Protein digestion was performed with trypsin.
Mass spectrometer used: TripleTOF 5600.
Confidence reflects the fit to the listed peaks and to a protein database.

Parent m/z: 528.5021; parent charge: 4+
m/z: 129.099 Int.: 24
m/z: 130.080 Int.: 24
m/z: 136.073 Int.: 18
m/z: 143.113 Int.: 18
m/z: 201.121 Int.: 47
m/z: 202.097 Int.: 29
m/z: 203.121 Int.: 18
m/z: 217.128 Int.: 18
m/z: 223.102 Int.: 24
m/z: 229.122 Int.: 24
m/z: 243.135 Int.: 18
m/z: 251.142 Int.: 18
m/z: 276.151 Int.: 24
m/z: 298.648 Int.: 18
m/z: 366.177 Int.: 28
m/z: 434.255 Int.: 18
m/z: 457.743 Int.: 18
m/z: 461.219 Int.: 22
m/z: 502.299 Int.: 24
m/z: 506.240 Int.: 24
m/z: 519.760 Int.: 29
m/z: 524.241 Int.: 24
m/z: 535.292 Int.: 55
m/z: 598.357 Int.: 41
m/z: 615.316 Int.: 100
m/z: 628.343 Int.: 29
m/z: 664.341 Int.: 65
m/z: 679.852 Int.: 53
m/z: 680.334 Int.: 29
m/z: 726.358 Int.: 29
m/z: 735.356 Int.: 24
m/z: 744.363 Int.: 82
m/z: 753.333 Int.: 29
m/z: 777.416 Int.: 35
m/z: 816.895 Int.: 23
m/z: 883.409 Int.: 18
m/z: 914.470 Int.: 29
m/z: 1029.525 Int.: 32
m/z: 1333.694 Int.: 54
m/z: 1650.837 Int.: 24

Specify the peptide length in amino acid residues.
Length: 17 residues.

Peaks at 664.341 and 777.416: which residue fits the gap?
The gap equals 113.075 and corresponds to leucine or isoleucine (L/I), which has a residue mass of 113.084.

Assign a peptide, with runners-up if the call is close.
- MKNSYEESLDHLETMKR - 0.99

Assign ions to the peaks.
y3 = 434.255; y4 = 535.292; y5 = 664.341; y6 = 777.416; y7 = 914.470; y7^2+ = 457.743; y8 = 1029.525; y10^2+ = 615.316; y11^2+ = 679.852; y12^2+ = 744.363; b4 = 461.219; b6 = 753.333; y12-18^2+ = 735.356; y13-18^2+ = 816.895; precursor-17^4+ = 524.241; internal SL = 201.121; internal LE = 243.135; internal LDH = 366.177; imm. Y = 136.073

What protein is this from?
Myosin heavy chain, fast skeletal muscle (A0A8P4K2H2), residues 1472 to 1488.